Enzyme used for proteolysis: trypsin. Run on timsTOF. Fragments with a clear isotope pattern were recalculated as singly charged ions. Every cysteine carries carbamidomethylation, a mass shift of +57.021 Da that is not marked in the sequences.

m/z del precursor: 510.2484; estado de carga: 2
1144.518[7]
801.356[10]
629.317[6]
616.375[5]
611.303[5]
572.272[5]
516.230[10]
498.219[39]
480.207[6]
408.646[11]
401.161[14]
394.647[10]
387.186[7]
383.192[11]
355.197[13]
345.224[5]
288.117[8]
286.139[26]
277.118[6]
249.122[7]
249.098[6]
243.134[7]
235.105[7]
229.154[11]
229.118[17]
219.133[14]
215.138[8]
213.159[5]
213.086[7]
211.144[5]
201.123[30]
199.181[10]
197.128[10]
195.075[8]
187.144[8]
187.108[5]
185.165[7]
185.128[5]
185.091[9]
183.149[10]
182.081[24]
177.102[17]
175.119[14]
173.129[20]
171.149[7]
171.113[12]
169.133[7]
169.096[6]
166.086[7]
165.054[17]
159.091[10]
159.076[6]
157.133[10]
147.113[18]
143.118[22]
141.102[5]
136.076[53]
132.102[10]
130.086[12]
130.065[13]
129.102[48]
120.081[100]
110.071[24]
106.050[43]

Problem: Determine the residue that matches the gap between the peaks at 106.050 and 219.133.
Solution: Difference 113.083, in line with leucine or isoleucine (L/I) (residue mass 113.084).

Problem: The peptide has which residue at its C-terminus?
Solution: Serine (S)

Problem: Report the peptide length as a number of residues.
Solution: Its length is 10 residues.

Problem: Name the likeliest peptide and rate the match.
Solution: ETGLDLGDLS - 99%

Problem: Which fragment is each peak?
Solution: 106.05 is y1, 201.12 is y2-H2O, 213.09 is b2-H2O, 219.13 is y2, 286.14 is int. GLD, 288.12 is b3, 383.19 is b4-H2O, 387.19 is int. TGLD, 498.22 is b5-H2O, 516.23 is b5, 611.30 is b6-H2O, 629.32 is b6, 801.36 is b8

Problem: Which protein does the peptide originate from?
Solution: Protein disulfide-isomerase A2 (Pdia2, D3Z6P0), residues 242 to 251.